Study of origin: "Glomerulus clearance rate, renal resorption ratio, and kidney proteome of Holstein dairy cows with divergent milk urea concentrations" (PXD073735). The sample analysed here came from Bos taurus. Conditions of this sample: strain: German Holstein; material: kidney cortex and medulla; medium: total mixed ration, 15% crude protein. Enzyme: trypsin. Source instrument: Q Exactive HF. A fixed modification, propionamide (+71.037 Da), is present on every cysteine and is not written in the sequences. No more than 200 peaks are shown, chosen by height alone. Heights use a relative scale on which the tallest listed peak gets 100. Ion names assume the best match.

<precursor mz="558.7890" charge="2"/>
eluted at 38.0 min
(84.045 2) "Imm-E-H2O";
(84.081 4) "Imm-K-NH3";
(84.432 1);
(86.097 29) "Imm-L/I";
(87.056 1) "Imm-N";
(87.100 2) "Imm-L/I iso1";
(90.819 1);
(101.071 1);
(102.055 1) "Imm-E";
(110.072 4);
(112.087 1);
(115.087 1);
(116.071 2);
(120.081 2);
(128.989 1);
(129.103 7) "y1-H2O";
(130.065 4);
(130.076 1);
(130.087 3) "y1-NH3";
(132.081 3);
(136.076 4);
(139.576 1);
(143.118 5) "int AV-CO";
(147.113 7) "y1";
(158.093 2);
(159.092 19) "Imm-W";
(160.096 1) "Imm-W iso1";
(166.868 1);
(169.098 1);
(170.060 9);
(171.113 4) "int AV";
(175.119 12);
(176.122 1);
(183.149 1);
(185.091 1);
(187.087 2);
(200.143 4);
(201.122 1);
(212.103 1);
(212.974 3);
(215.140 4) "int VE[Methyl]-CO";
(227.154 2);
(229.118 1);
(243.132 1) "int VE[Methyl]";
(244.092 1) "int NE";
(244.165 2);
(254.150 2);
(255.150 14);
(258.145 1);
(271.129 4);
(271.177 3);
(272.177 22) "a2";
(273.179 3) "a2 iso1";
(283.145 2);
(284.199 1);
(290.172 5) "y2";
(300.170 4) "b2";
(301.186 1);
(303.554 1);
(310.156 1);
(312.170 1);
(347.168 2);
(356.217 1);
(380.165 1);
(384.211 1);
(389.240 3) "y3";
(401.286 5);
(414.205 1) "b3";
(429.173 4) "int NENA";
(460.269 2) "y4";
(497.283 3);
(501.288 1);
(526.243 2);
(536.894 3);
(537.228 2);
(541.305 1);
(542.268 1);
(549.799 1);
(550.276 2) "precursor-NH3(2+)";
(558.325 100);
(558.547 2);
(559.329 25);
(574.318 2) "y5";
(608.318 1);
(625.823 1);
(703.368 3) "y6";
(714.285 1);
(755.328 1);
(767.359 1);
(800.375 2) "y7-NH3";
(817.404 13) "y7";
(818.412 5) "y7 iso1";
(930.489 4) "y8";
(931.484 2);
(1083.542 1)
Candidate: WLNENAVE[Methyl]K (strong, 90%)
PTMs: methylation on E8
Molecular formula: C50H77N13O16
Precursor mass error: +2.1 ppm
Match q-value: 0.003
Source protein: Adenosylhomocysteinase (AHCY, Q3MHL4)
Location: 310-318
Organism: Bos taurus
Precursor neutral mass: 1115.563 Da